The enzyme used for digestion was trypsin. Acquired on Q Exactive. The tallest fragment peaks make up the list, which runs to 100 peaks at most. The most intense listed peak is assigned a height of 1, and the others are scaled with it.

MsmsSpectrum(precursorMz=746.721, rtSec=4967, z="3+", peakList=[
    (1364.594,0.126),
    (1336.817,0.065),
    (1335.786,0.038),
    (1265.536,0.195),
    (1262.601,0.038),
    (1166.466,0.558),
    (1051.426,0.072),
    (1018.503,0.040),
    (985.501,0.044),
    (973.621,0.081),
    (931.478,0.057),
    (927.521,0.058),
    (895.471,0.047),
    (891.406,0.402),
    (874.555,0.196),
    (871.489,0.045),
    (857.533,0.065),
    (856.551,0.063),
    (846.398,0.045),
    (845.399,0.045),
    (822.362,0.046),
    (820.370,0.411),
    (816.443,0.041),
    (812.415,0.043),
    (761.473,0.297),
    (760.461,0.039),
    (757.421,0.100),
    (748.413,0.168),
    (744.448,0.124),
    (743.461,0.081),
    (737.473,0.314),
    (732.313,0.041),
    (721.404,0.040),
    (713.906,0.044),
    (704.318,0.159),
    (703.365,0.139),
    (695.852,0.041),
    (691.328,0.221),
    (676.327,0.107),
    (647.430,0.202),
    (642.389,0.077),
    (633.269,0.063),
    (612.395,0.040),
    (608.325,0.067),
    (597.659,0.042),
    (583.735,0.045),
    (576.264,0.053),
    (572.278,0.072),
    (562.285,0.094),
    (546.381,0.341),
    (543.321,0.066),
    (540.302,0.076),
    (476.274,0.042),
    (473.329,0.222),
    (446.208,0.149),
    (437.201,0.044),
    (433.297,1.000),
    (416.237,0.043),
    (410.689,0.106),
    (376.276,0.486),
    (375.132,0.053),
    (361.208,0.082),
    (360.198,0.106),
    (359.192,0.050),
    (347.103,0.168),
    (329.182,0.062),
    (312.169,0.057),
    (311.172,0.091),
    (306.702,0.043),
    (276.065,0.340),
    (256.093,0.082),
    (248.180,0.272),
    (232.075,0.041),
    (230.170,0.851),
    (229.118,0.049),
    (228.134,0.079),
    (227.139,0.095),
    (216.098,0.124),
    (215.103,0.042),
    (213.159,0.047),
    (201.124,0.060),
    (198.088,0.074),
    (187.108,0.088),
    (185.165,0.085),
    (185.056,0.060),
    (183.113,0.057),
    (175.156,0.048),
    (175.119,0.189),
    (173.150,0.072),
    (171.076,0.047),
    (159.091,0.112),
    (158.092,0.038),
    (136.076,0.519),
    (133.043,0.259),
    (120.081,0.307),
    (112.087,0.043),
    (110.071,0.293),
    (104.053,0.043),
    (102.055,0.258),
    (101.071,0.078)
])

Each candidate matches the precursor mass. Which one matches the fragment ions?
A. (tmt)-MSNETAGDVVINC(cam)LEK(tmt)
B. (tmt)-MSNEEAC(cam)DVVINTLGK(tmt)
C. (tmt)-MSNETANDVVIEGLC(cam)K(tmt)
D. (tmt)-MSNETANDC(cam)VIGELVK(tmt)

B. b and y ion matches: 4 for A, 15 for B, 4 for C and 4 for D.

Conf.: almost certain, 99%
Assignments: {"102.06": "imm E", "104.05": "imm M", "133.04": "imm C(cam)", "230.17": "tag ion", "311.17": "INT-18 internal", "329.18": "INT internal", "347.10": "AC(cam)D internal", "361.21": "b1", "375.13": "C(cam)DV internal", "376.28": "y1", "433.30": "y2", "546.38": "y3", "562.29": "b3", "647.43": "y4", "691.33": "b4", "743.46": "y5-18", "744.45": "y5-17", "761.47": "y5", "820.37": "b5", "856.55": "y6-18", "857.53": "y6-17", "874.56": "y6", "891.41": "b6", "973.62": "y7", "1166.47": "b8", "1265.54": "b9", "1364.59": "b10"}